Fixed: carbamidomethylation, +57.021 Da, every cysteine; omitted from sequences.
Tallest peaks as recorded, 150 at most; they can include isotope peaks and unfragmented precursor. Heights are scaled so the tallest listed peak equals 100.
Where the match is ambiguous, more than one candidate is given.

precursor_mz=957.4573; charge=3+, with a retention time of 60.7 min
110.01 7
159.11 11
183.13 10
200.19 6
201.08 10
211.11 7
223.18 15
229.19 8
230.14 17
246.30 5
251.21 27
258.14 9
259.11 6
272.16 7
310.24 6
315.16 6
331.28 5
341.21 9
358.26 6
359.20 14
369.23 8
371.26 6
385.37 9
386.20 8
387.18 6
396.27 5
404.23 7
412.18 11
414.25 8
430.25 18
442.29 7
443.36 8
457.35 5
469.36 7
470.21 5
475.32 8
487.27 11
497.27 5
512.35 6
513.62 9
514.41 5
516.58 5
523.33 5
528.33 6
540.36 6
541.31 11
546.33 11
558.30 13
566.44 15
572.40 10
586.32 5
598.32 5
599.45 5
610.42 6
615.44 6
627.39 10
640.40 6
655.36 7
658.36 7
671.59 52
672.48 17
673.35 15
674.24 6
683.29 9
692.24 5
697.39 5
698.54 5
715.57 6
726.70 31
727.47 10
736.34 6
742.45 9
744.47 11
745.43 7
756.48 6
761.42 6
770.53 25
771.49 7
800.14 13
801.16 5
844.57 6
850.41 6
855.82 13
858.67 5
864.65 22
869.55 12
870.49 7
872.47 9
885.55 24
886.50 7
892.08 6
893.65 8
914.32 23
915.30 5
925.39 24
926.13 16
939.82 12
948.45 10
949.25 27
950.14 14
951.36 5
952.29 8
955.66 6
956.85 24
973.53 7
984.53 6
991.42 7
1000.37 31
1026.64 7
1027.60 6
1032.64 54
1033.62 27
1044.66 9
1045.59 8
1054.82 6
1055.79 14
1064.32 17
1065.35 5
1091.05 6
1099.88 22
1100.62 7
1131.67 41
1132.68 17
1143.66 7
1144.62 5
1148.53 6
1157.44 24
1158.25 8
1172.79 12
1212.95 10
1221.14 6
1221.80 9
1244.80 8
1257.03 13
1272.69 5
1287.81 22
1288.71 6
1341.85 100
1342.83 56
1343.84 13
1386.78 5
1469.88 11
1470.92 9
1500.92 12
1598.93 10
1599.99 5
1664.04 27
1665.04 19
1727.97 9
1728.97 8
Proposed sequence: TGAEAQDAQTAVEEQPIVFDSHAASAAR
Confidence: confident, 99%
Mods: none | Molecular formula: C120H188N36O46 | Theoretical neutral mass: 2869.3478 Da | Error: +0.8 ppm | Bonds covered: 22 of 27 | Neutral mass: 2869.350 Da
Annotation:
| m/z | ion |
|---|---|
| 159.11 | b2 |
| 230.14 | b3 |
| 246.30 | y2 |
| 331.28 | a4 |
| 341.21 | b4-H2O |
| 359.20 | b4 |
| 430.25 | b5 |
| 443.36 | y9²⁺ |
| 457.35 | y5-H2O |
| 475.32 | y5 |
| 540.36 | b6-H2O |
| 541.31 | b6-NH3 |
| 546.33 | y6 |
| 558.30 | b6 |
| 566.44 | y11²⁺ |
| 655.36 | b7-H2O |
| 671.59 | y13²⁺ |
| 726.70 | y14-H2O²⁺ |
| 744.47 | b8 |
| 745.43 | b8 iso1 |
| 756.48 | b15-H2O²⁺ |
| 770.53 | y8 |
| 771.49 | y8 iso1 |
| 800.14 | y15²⁺ |
| 864.65 | y16²⁺ |
| 872.47 | b9 |
| 885.55 | y9 |
| 886.50 | y9 iso1 |
| 914.32 | y17²⁺ |
| 973.53 | b10 |
| 1000.37 | y19²⁺ |
| 1026.64 | b11-H2O |
| 1032.64 | y10 |
| 1033.62 | y10 iso1 |
| 1044.66 | b11 |
| 1045.59 | b11 iso1 |
| 1064.32 | y20²⁺ |
| 1099.88 | y21²⁺ |
| 1131.67 | y11 |
| 1132.68 | y11 iso1 |
| 1143.66 | b12 |
| 1144.62 | b12 iso1 |
| 1157.44 | y22²⁺ |
| 1221.14 | y23²⁺ |
| 1244.80 | y12 |
| 1257.03 | y24²⁺ |
| 1272.69 | b13 |
| 1341.85 | y13 |
| 1342.83 | y13 iso1 |
| 1469.88 | y14 |
| 1470.92 | y14 iso1 |
| 1598.93 | y15 |
| 1599.99 | y15 iso1 |
| 1727.97 | y16 |
| 1728.97 | y16 iso1 |

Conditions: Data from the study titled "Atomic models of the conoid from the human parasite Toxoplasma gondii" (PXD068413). The sample material stems from Toxoplasma gondii. enzyme=trypsin. Acquisition instrument: Orbitrap Eclipse. Fragments were measured at unit resolution, so match them within 0.5 m/z.